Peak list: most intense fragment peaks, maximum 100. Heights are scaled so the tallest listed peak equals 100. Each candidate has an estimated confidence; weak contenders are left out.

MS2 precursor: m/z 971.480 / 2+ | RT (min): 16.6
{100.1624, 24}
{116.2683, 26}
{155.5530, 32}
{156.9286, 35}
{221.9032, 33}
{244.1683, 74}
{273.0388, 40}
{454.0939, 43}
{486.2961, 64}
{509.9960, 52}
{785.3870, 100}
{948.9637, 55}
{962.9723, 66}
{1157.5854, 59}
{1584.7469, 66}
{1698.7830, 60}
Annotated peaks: 244.1683 = y2 +PK; 785.3870 = y7; 1157.5854 = b10; 1584.7469 = b14; 1698.7830 = b15 +N; 962.9723 = precursor-NH3^2
Possible peptides:
  LQELESVSRDPSNENPK (low)
Measured neutral mass: 1940.945 Da

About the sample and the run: The sample is from Homo sapiens. Recorded for this sample: strain: HepG2; material: cell lysate; extract: biotinylated RNA probe streptavidin pull-down; fraction: gel band 03. Digest: trypsin. Instrument: Orbitrap Fusion Lumos.